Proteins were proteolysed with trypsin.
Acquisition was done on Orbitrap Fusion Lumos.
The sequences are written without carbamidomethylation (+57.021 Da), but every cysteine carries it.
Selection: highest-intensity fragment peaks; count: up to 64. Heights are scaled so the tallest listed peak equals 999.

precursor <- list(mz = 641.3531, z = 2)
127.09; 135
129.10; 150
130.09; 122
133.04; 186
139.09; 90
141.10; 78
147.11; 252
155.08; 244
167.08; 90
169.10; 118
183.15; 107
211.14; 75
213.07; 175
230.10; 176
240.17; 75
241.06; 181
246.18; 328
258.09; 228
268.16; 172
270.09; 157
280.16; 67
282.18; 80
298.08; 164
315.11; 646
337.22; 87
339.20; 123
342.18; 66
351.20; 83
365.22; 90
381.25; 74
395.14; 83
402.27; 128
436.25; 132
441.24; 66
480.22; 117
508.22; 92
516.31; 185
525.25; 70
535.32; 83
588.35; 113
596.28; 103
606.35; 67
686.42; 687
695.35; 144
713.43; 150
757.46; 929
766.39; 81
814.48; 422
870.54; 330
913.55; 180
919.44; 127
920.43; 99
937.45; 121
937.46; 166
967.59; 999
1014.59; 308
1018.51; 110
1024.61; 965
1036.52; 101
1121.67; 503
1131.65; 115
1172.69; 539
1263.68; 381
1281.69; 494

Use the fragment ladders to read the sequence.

Precursor at m/z 641.3531 and 2+, hence neutral mass 1280.692 Da.

y series from the C-terminal end, starting value H2O + H+ (19.018):
y1 147.11: +128.09 = K
y2 246.18: +99.07 = V
y 402.27: +156.09 = perhaps R, or G + V (order unknown)
y 516.31: +114.04 = N
y 686.42: +170.11 = perhaps A + V, or G + L/I (order unknown)
y 757.46: +71.04 = A
y 870.54: +113.08 = L/I
y 967.59: +97.05 = P
y 1024.61: +57.02 = G
y 1121.67: +97.06 = P
From the final y ion to the whole peptide (MH+): 160.03 = C(+57.02)

We read the b series from the N-terminus, starting from a proton (1.007):
b2 258.09: +257.08 = perhaps C(+57.02) + P, or E + Q (order unknown)
b3 315.11: +57.02 = G
b5 525.25: +210.14 = perhaps L/I + P (order unknown)
b6 596.28: +71.03 = A
b7 695.35: +99.07 = V
b8 766.39: +71.04 = A
b10 937.46: +171.07 = perhaps G + N (order unknown)
b11 1036.52: +99.06 = V
The last b ion falls 227.17 short of MH+ minus water, which corresponds to perhaps K + V (order unknown)

The complement of y 402.27 lies 57.02 from b 937.46: G

The peptide that matches is CPGPLAVANGVVK, with a calculated mass of 1280.691 Da. The masses do not tell L from I, so that choice is not read from the ladders.

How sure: 0.99
Peak annotations:
int(PG-CO) 127.09
y1-H2O 129.10
y1-NH3 130.09
a1 133.04
y1 147.11
int(PG) 155.08
int(PL-CO) 183.15
int(PL) 211.14
a2 230.10
y2 246.18
b2 258.09
int(GPL) 268.16
int(PLA) 282.18
b3 315.11
int(GPLA) 339.20
int(VANG) 342.18
int(PGPL) 365.22
int(PLAV) 381.25
y4 402.27
int(PGPLA) 436.25
y5 516.31
b5 525.25
int(PGPLAV) 535.32
b6 596.28
y7 686.42
b7 695.35
y8 757.46
b8 766.39
y9 870.54
b10-H2O 919.44
b10-NH3 920.43
b10 937.46
y10 967.59
b11-H2O 1018.51
y11 1024.61
b11 1036.52
y12 1121.67
prec 1281.69